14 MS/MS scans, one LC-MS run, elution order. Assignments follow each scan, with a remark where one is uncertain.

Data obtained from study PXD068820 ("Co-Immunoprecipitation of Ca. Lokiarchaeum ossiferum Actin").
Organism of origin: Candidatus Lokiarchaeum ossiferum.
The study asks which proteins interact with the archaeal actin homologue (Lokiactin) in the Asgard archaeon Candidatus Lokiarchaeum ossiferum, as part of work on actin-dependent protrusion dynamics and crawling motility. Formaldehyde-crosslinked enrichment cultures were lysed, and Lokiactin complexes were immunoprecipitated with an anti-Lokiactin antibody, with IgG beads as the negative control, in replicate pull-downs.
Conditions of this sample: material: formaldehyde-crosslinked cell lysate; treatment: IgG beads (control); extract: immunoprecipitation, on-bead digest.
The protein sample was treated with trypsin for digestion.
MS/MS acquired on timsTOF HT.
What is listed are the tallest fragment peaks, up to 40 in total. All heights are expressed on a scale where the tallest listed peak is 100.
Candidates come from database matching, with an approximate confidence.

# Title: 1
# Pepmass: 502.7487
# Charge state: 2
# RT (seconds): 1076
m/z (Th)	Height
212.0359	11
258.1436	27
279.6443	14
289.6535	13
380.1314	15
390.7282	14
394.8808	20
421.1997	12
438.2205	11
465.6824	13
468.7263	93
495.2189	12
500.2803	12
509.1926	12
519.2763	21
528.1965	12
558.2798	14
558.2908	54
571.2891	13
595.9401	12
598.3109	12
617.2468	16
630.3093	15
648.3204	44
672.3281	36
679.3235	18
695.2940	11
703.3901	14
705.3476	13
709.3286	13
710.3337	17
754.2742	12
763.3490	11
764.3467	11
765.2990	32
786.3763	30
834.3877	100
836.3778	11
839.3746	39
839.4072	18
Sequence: AFNNPEANK [good]
PTMs: none
Precursor error: +10.5 ppm
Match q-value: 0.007
Protein: HEAT repeat domain-containing protein (NEF87_004405, A0ABY6HX82)
Peaks accounted for:
279.64,y5++
558.29,y5
672.33,y6
786.38,y7

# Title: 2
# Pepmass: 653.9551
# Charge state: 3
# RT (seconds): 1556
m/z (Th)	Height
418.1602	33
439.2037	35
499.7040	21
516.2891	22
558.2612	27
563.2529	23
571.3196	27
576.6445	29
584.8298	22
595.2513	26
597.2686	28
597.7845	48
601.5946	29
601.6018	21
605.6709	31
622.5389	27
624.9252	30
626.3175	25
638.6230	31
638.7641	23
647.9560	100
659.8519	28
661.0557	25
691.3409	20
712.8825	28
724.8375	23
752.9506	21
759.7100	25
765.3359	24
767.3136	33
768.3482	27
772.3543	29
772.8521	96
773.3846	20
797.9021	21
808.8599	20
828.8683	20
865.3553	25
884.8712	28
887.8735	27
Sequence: GTEEPHDPVC(cam)FKEDGSR [good]
PTMs: carbamidomethylation on C10
Precursor error: +0.3 ppm
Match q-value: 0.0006
Protein: Ribonuclease PH (NEF87_002550, A0ABY6HS78)
Peaks accounted for:
563.25,y5
597.78,y10++
647.96,precursor-H2O+++
691.34,y6
772.35,y13++
884.87,b16-NH3++

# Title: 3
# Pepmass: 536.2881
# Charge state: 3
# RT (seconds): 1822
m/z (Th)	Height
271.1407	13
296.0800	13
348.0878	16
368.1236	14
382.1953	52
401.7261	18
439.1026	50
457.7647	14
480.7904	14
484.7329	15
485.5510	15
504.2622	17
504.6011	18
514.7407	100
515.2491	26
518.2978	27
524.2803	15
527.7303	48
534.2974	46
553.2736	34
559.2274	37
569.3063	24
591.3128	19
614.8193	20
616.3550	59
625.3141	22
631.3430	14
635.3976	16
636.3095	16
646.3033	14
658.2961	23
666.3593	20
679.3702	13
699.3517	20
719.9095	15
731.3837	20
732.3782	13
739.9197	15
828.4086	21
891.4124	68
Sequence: NRPGQLIAVVC(cam)HDK [good]
PTMs: carbamidomethylation on C11
Precursor error: +0.9 ppm
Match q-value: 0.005
Protein: Pyridinium-3,5-bisthiocarboxylic acid mononucleotide nickel insertion protein (NEF87_003659, A0ABY6HXU3)
Peaks accounted for:
553.27,b5
559.23,y4
658.30,y5
666.36,b6
828.41,y7

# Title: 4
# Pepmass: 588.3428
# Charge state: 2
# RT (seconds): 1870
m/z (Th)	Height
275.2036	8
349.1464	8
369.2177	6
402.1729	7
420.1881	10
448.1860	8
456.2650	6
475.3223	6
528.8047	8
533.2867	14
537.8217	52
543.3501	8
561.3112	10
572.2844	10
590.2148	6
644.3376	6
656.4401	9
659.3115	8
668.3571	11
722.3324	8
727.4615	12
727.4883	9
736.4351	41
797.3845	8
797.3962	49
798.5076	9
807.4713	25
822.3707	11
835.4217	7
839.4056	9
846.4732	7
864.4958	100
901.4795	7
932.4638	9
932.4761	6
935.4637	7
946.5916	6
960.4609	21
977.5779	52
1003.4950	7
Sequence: TPIGAFGGSLKK [firm]
PTMs: none
Precursor error: +0.0 ppm
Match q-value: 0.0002
Protein: 3-ketoacyl-CoA thiolase (NEF87_001581, A0ABY6HP46)
Peaks accounted for:
275.20,y2
369.22,b4
475.32,y4
528.80,y11-H2O++
537.82,y11++
644.34,b7
736.44,y7
807.47,y8
846.47,y9-H2O
864.50,y9
901.48,b10
977.58,y10

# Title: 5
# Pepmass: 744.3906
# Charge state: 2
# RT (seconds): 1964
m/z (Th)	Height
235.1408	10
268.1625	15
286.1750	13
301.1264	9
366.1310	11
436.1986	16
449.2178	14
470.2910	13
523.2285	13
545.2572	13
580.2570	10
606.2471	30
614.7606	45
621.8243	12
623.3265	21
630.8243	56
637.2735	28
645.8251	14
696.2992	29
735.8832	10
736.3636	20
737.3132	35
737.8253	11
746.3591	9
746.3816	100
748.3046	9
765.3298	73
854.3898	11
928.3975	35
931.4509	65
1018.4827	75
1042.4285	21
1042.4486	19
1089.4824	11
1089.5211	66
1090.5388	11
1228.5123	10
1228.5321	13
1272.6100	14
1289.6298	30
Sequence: VVSIASGELNDNAAK [good]
PTMs: none
Precursor error: +2.6 ppm
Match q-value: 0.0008
Protein: Serine--tRNA ligase (NEF87_002830, A0ABY6HSQ2)
Peaks accounted for:
268.16,b3-H2O
286.18,b3
470.29,b5
545.26,y11++
735.88,precursor-NH3++
931.45,y9
1018.48,y10
1089.52,y11
1272.61,y13-NH3
1289.63,y13

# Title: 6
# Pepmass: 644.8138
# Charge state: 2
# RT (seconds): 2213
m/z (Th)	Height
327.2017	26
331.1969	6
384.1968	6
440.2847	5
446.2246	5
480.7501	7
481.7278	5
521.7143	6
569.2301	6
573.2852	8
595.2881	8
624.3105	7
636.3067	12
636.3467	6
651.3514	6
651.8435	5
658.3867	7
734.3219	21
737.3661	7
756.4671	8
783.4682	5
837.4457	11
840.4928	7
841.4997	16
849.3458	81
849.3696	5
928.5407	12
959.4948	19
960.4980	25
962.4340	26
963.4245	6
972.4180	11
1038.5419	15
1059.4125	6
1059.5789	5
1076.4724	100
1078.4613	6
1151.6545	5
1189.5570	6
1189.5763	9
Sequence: VLNLDDDEIDK [firm]
PTMs: none
Precursor error: -4.9 ppm
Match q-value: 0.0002
Protein: Trehalose/maltose import ATP-binding protein MalK (NEF87_002474, A0ABY6HUG6)
Peaks accounted for:
327.20,b3
440.28,b4
481.73,y8++
595.29,y10++
636.31,precursor-NH3++
734.32,y6
849.35,y7
962.43,y8
1076.47,y9
1189.56,y10

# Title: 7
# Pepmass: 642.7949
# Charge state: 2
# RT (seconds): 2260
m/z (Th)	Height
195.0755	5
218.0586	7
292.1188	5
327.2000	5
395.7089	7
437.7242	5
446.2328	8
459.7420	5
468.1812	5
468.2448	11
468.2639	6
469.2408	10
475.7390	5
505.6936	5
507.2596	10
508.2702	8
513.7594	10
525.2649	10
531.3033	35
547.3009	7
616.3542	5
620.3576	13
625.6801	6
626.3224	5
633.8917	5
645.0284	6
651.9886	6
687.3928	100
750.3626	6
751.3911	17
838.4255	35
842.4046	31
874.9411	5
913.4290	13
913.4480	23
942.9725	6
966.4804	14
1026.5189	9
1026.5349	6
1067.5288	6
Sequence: GC(cam)TQSMLGFGAR [firm]
PTMs: carbamidomethylation on C2
Precursor error: +0.1 ppm
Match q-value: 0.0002
Protein: Adenosylhomocysteinase (ahcY, A0ABY6HV84)
Peaks accounted for:
218.06,b2
507.26,y5
525.26,y10-H2O++
620.36,y6
751.39,y7
838.43,y8
966.48,y9
1067.53,y10

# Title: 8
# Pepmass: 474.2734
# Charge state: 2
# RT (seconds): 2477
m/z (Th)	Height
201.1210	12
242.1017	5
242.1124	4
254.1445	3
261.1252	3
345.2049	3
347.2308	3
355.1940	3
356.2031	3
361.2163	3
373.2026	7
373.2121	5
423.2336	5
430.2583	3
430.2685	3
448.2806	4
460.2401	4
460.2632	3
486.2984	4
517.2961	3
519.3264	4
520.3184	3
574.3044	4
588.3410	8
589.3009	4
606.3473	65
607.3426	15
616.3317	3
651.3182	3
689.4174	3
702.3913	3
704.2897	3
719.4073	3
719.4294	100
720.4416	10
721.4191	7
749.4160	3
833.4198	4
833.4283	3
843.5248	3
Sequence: IDLTTGTVK [fair]
Peaks accounted for:
201.12,a2
347.23,y3
588.34,y6-H2O
606.35,y6
702.39,y7-NH3
719.43,y7

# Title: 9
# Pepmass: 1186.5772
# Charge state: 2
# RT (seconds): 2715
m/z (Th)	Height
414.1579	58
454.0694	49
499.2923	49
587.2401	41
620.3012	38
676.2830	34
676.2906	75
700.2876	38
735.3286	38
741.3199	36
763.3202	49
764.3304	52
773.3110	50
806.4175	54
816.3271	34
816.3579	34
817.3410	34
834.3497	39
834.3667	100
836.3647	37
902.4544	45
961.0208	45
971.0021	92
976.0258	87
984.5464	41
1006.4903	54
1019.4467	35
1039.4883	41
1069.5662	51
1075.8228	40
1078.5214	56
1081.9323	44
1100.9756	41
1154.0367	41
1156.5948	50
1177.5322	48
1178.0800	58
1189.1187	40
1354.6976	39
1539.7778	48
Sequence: SEGSAPFSAPSTPSPAPFSAPSAPK [good]
PTMs: none
Precursor error: +2.8 ppm
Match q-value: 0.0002
Protein: GTP-binding protein (NEF87_003621, A0ABY6HUZ5)
Peaks accounted for:
414.16,b5-H2O
499.29,y5
676.29,b7
735.33,a8
763.32,b8
816.36,b9-H2O
834.37,b9
971.00,y20++
1006.49,y21++
1069.57,y11
1078.52,y23++
1156.59,y12
1178.08,precursor-NH3++
1354.70,y14

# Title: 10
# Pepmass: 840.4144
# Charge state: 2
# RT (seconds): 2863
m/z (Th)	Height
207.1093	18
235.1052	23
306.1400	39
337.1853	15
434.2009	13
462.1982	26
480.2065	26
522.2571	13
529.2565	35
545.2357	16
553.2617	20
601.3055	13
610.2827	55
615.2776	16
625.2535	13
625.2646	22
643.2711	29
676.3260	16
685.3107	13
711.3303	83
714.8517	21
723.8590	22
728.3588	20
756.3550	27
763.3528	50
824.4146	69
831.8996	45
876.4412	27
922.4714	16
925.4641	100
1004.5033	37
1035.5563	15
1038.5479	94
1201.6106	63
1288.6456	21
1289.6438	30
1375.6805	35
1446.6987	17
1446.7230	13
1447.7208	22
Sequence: TEGGAFIQIYAPC(cam)PR [good]
PTMs: carbamidomethylation on C13
Precursor error: +0.3 ppm
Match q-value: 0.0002
Protein: Thiamine pyrophosphate enzyme TPP-binding domain-containing protein (NEF87_002873, A0ABY6HSV5)
Peaks accounted for:
529.26,y4
545.24,b6-H2O
676.33,b7
763.35,y6
831.90,precursor-NH3++
876.44,y7
1004.50,y8
1375.68,y12-NH3

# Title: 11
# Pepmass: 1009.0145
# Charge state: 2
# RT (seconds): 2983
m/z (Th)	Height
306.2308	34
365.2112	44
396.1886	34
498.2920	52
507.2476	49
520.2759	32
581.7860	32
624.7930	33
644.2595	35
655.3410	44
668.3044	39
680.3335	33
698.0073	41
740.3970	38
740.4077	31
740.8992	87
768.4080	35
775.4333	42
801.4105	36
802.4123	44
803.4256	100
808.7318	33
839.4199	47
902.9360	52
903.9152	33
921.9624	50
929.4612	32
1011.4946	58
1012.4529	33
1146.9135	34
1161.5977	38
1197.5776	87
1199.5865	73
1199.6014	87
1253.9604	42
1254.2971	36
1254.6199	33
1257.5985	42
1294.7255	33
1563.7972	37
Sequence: IVHDIYDGDIIFVSPEGK [tentative]
Peaks accounted for:
902.94,y16++
1161.60,y11
1254.62,b11

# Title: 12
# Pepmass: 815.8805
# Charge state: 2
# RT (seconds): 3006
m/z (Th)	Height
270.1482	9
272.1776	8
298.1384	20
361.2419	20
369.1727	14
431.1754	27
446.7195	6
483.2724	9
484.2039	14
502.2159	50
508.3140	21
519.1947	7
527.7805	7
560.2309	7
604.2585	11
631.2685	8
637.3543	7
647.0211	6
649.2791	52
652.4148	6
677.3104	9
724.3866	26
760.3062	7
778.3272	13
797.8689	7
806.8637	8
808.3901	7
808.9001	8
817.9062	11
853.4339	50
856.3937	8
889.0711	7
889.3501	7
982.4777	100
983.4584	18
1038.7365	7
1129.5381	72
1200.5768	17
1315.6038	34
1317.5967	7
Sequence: DSLDAFEESEFITK [firm]
PTMs: none
Precursor error: +3.3 ppm
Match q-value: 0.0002
Protein: Glutamine synthetase (NEF87_001499, A0ABY6HRL2)
Peaks accounted for:
298.14,b3-H2O
361.24,y3
431.18,b4
484.20,b5-H2O
502.22,b5
508.31,y4
631.27,b6-H2O
637.35,y5
649.28,b6
724.39,y6
760.31,b7-H2O
778.33,b7
806.86,precursor-H2O++
853.43,y7
889.35,b8-H2O
982.48,y8
1129.54,y9
1200.58,y10
1315.60,y11

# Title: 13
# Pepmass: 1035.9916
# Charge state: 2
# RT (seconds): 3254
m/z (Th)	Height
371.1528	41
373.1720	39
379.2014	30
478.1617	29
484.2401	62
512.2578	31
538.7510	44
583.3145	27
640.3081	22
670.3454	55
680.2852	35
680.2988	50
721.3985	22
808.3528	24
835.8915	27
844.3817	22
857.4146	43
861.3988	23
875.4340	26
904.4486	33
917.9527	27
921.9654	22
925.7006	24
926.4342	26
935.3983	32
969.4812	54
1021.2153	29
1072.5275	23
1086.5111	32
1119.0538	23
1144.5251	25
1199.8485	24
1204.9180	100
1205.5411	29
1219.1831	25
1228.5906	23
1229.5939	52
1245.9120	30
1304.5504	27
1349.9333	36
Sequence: SPGEIVSGEIFFQGEDMTK [good]
PTMs: none
Precursor error: +3.4 ppm
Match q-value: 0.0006
Protein: Vitamin B12 import ATP-binding protein BtuD (NEF87_000726, A0ABY6HLQ3)
Peaks accounted for:
371.15,b4
373.17,internal-VSGE
379.20,y3
484.24,b5
583.31,b6
670.35,b7
680.29,y6
808.35,y7
969.48,b10

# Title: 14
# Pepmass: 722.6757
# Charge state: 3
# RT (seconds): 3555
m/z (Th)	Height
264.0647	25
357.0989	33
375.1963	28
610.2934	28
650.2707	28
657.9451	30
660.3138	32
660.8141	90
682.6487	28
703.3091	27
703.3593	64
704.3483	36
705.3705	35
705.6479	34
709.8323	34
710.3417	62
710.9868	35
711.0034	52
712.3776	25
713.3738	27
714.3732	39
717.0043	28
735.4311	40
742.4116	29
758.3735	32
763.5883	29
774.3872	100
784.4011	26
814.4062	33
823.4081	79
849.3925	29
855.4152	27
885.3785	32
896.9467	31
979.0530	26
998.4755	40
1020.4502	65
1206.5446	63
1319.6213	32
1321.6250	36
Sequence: GNDSFNLVLWDMAGQSHFK [good]
PTMs: none
Precursor error: +2.4 ppm
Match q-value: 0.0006
Protein: GTP-binding protein (NEF87_004000, A0ABY6HW30)
Peaks accounted for:
357.10,b4-NH3
660.31,y11++
703.36,y6
717.00,precursor-NH3+++
774.39,y7
814.41,y14-H2O++
823.41,y14++
896.95,y15++
1020.45,y9
1206.54,y10
1319.62,y11